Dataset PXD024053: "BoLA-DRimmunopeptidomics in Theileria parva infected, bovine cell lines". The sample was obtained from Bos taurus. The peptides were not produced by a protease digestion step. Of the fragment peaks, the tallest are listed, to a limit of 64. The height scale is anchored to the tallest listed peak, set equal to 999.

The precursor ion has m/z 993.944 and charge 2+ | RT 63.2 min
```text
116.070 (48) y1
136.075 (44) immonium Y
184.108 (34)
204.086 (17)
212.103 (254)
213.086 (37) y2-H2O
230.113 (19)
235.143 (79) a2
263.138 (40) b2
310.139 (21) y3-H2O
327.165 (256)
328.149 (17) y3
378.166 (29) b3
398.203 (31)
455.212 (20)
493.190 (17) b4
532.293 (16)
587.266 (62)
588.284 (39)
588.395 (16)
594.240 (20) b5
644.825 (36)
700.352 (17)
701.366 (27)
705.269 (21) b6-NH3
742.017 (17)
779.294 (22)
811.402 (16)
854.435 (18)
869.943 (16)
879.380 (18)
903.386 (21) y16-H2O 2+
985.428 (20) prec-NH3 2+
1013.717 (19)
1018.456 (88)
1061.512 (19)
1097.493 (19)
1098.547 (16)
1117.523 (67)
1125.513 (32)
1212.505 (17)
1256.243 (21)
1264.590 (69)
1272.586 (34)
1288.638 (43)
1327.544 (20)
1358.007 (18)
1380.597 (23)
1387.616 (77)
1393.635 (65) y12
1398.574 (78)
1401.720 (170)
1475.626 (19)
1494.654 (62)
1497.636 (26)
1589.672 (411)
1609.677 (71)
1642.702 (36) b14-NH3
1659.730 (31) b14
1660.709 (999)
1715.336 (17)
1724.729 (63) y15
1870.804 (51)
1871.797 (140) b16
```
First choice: YVDDTQFVRFDSDAPDP
Confidence in the match: 0.90
Modified residues: none | Elemental formula: C88H123N21O32 | Monoisotopic mass: 1985.8643 Da | Matched intensity: 18% | Backbone bonds with an ion: 6 of 16 | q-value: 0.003 | Neutral mass: 1985.873 Da